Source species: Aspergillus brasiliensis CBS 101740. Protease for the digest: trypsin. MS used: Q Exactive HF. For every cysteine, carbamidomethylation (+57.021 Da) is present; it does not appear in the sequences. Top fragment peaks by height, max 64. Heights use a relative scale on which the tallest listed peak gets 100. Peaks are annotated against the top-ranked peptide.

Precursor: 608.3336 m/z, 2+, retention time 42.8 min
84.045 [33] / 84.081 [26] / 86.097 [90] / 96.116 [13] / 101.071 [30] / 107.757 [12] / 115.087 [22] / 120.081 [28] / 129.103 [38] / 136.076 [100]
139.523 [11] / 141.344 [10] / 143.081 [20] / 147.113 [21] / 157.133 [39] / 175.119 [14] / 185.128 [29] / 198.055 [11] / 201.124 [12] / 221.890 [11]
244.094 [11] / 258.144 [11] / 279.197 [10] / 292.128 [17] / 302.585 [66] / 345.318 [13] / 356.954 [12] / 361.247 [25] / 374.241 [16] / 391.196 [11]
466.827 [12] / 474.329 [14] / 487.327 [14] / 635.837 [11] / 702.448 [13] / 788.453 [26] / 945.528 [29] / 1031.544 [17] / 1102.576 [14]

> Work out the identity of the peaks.
147.113 (y_1 +K) | 374.241 (y_3 +NL) | 487.327 (y_4 +L) | 788.453 (y_7 +SVD) | 1031.544 (y_9 +DQ) | 1102.576 (y_10 +A) | 185.128 (b_2 +LA) | 129.103 (y_1-H2O) | 157.133 (a_2) | 84.045 (Q-NH3 immonium) | 84.081 (K-NH3 immonium) | 86.097 (L/I immonium) | 101.071 (Q immonium)

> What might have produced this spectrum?
LADQSVDLNLK
ID confidence: 99%

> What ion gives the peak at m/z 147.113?
What appears at m/z 147.113 is y_1, namely the last residue (K), charge 1+.

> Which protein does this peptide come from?
Ubiquitin-like modifier-activating enzyme ATG7 (ASPBRDRAFT_37663, A0A1L9UUR2), residues 364 to 374.